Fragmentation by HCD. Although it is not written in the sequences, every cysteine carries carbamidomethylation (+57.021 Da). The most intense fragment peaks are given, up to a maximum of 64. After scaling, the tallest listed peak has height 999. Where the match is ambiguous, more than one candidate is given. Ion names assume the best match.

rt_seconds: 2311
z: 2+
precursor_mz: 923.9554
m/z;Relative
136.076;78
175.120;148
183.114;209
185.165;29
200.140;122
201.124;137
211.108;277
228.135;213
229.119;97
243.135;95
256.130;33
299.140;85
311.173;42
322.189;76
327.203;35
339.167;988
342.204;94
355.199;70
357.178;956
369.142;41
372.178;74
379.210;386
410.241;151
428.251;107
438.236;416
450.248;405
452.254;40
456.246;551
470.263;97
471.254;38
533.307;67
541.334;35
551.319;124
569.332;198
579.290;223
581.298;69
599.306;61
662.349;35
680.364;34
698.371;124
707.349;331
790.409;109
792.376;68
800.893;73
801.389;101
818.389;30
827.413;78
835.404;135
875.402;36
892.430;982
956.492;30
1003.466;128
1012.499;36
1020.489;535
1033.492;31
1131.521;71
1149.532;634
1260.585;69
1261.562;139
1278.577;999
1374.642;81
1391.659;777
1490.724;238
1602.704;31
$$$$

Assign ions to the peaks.
y1 +R = 175.120; y2 +F = 322.189; y3 +G = 379.210; y4 +A = 450.248; y5 +E = 579.290; y6 +Q = 707.349; y7 +Q = 835.404; y8 +G = 892.430; y9 +Q = 1020.489; y10 +E = 1149.532; y11 +E = 1278.577; y12 +L = 1391.659; y13 +V = 1490.724; b2 +EV = 229.119; b3 +Q = 357.178; b4 +V = 456.246; b5 +L = 569.332; b6 +E = 698.371; b7 +E = 827.413; b9 +QG = 1012.499; y7-17 = 818.389; y8-17 = 875.402; y9-17 = 1003.466; y10-18 = 1131.521; y12-17 = 1374.642; y14-18(2+) = 800.893; y14-17(2+) = 801.389; b2-18 = 211.108; b3-18 = 339.167; b4-18 = 438.236; b5-18 = 551.319; b6-18 = 680.364; a2 = 201.124; a4 = 428.251; a5 = 541.334; int(VQ-28) = 200.140; int(VQ) = 228.135; int(LE) = 243.135; int(VQV) = 327.203; int(VLE) = 342.204; int(LEE) = 372.178; int(QVLE) = 470.263

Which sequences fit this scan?
EVQVLEEQGQQEAGFR (confidence 99%)

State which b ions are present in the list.
b2, b3, b4, b5, b6, b7 and b9.

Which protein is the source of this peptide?
Rho guanine nucleotide exchange factor 35 (ARHGEF35, A5YM69), residues 226 to 241 (not unique: other genes encoding it, 1).

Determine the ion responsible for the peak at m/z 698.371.
m/z 698.371 is due to b6, that is, the first 6 residues (EVQVLE), charge 1+.

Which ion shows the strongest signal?
m/z 1278.577 is assigned as y11, that is, the last 11 residues (EEQGQQEAGFR), charge 1+.